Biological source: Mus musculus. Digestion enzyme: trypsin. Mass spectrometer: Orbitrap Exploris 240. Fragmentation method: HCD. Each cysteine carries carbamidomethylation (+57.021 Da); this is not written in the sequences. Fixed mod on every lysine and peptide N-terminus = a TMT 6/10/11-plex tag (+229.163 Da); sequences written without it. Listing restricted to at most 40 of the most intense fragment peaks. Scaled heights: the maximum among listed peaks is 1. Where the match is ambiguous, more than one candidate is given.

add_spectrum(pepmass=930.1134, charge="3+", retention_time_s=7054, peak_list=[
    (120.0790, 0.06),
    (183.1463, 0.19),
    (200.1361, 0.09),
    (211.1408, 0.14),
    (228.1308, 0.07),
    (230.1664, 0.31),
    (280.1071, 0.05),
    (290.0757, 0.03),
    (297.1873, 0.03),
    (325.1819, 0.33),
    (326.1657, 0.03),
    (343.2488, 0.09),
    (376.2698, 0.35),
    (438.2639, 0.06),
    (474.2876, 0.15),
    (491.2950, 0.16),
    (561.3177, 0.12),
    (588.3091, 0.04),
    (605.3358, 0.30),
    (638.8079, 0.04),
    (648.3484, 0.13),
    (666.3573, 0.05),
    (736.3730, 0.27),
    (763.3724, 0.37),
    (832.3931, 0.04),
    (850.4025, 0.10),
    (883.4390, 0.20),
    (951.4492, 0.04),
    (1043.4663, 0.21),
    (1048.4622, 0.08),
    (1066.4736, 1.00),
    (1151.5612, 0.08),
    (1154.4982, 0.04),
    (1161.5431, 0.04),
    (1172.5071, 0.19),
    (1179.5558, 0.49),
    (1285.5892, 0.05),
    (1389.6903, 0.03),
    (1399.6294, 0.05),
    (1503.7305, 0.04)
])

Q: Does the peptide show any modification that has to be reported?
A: Yes. Modification entry: deamidation on N5.

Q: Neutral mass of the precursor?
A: Applying (m/z − 1.00728) × 3 yields 2787.318 Da.

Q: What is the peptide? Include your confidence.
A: LMSSN[Deamidated]STDLPLNIECFMNDK (very strong)

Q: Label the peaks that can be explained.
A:
m/z 1066.4736: b8
m/z 1179.5558: b9
m/z 763.3724: b5
m/z 376.2698: y1
m/z 325.1819: PLN internal
m/z 230.1664: intact tag
m/z 605.3358: y3
m/z 736.3730: y4
m/z 1043.4663: y6
m/z 883.4390: y5
m/z 1172.5071: y7
m/z 183.1463: LP-CO internal
m/z 491.2950: y2
m/z 474.2876: b2
m/z 211.1408: LP internal
m/z 648.3484: b4
m/z 561.3177: b3
m/z 850.4025: b6
m/z 200.1361: LN-CO internal
m/z 343.2488: b1
m/z 1048.4622: b8-H2O
m/z 1151.5612: a9
m/z 228.1308: LN internal
m/z 438.2639: LPLN internal
m/z 120.0790: F immonium
m/z 1285.5892: y8
m/z 1399.6294: y9
m/z 1154.4982: y7-H2O
m/z 1161.5431: b9-H2O
m/z 951.4492: b7
m/z 832.3931: b6-H2O
m/z 1503.7305: b12
m/z 588.3091: y3-NH3
m/z 1389.6903: b11
m/z 326.1657: DLP internal
m/z 290.0757: EC internal

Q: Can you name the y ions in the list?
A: y1, y2, y3, y4, y5, y6, y7, y8 and y9.

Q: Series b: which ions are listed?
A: b1, b2, b3, b4, b5, b6, b7, b8, b9, b11 and b12.

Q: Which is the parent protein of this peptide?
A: Heat shock protein 105 kDa (Hsph1, Q61699), residues 276 to 295.

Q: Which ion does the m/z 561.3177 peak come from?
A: The ion b3 gives the peak at m/z 561.3177; it corresponds to the first 3 residues (LMS), charge 1+.